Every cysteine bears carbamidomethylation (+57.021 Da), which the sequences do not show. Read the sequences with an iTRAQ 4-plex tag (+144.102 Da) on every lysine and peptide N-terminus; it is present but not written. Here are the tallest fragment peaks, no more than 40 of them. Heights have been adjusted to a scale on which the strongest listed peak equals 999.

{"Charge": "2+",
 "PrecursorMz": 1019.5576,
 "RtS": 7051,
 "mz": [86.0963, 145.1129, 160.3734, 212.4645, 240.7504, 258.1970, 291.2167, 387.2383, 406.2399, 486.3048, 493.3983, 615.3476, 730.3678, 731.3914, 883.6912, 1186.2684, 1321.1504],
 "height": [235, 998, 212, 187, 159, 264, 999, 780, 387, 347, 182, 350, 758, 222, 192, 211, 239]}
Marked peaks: 291.2167 (y1 +K); 406.2399 (y2 +D); 258.1970 (b1 +I); 387.2383 (b2 +E); 486.3048 (b3 +V); 615.3476 (b4 +E); 730.3678 (b5 +D); 86.0963 (Imm-L/I)
Candidate peptides:
- IEVEDFPAFILVDDK | very strong
Error: +4.5 ppm | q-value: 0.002 | Order not shown by the fragments: F6-D13

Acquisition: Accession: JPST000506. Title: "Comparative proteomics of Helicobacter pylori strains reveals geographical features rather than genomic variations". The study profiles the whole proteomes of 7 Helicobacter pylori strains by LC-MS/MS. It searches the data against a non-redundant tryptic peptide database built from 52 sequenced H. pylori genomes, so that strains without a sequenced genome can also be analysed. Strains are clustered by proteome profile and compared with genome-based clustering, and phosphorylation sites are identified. Sample conditions: organism: Helicobacter pylori. The digest was prepared with trypsin.